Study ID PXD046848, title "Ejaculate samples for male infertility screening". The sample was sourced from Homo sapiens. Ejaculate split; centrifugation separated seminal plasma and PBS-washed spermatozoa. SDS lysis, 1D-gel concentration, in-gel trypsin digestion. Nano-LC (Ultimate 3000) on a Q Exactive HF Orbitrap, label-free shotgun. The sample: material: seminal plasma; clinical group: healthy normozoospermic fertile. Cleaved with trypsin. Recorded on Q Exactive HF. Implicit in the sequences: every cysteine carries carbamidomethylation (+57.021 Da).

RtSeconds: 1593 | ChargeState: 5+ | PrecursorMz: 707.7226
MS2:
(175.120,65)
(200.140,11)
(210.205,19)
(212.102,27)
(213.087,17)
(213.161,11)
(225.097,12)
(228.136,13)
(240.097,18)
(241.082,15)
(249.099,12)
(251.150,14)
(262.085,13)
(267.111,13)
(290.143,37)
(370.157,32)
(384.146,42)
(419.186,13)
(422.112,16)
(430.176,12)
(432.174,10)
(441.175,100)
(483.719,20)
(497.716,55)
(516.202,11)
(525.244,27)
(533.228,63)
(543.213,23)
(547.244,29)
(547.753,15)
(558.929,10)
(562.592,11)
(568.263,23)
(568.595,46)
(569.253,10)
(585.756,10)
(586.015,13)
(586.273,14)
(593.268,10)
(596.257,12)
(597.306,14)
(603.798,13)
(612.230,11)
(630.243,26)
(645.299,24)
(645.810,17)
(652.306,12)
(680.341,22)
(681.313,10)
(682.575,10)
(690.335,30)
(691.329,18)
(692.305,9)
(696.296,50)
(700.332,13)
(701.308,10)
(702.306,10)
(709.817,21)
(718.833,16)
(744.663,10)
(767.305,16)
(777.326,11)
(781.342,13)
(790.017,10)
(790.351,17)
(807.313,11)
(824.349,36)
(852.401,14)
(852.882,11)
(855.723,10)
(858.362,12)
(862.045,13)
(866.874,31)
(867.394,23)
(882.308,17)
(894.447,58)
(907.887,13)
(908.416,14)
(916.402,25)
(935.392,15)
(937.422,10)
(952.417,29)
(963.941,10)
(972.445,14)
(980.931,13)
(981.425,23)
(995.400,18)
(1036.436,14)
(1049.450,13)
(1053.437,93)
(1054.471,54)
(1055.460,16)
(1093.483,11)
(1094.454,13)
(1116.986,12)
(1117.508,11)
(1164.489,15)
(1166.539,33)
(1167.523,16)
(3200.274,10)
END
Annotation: y1 at 175.120; y2 at 290.143; y3 at 419.186; y4 at 533.228; y5 at 696.296; y6 at 824.349; y7 at 952.417; y9 at 1166.539; y10^2+ at 652.306; y11^2+ at 709.817; y14^2+ at 866.874; y15^2+ at 916.402; y16^2+ at 980.931; y17^2+ at 1049.450; y19^2+ at 1164.489; b2 at 241.082; b8 at 882.308; b9 at 995.400; b10 at 1094.454; b15^3+ at 568.595; b17^2+ at 937.422; b20^3+ at 744.663; b21^3+ at 790.351; y4-NH3 at 516.202; y6-NH3 at 807.313; y7-NH3 at 935.392; y8-NH3 at 1036.436; y11-NH3^2+ at 701.308; y14-NH3^2+ at 858.362; y15-NH3^2+ at 907.887; b12-H2O^2+ at 645.810; a2 at 213.087; y16^2+ isotope at 981.425
Potential peptides:
1) (-17.03)-QESSESHNIVITEHEVAQDDHLTQQYNEDR (confidence 90%)
Modified residues: cyclisation to pyroglutamate on the N-terminus; Mass error: +5.6 ppm; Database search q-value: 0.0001; Protein's organism: Homo sapiens; Precursor neutral mass: 3533.577 Da; Residues the ladder does not order: Q1-E2, S3-N8, T12-E13, Q18-D19, L22-T23